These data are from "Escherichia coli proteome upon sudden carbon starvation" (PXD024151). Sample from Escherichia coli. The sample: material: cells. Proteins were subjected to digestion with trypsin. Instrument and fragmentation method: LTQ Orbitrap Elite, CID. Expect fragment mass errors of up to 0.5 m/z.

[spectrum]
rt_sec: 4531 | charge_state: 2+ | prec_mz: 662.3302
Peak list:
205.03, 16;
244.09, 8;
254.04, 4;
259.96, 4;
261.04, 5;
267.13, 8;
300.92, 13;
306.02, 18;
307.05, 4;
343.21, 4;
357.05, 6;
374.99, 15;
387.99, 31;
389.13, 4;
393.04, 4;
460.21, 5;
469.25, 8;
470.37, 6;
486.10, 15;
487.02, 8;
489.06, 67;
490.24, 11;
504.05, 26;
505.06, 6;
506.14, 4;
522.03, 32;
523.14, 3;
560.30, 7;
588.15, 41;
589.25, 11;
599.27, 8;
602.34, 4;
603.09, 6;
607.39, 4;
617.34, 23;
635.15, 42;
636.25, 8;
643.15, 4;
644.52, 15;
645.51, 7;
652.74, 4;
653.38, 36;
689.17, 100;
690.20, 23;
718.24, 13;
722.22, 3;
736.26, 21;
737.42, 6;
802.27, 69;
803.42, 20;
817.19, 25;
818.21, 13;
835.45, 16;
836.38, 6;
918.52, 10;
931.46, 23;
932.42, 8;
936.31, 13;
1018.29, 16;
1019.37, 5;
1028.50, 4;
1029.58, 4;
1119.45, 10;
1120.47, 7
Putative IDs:
1. GFTSEITVTSN(-17.03)GK | 0.75
What each peak is: 205.03 b_2+ | 300.92 y_3+ | 306.02 b_3+ | 374.99 b_4-H2O+ | 387.99 y_4+ | 389.13 y_4+ isotope | 393.04 b_4+ | 489.06 y_5+ | 490.24 y_5+ isotope | 504.05 b_5-H2O+ | 522.03 b_5+ | 523.14 b_5+ isotope | 560.30 y_11++ | 588.15 y_6+ | 589.25 y_6+ isotope | 635.15 b_6+ | 636.25 b_6+ isotope | 653.38 parent-H2O++ | 689.17 y_7+ | 690.20 y_7+ isotope | 718.24 b_7-H2O+ | 736.26 b_7+ | 737.42 b_7+ isotope | 802.27 y_8+ | 803.42 y_8+ isotope | 817.19 b_8-H2O+ | 818.21 b_8-H2O+ isotope | 931.46 y_9+ | 932.42 y_9+ isotope | 936.31 b_9+ | 1018.29 y_10+ | 1019.37 y_10+ isotope | 1119.45 y_11+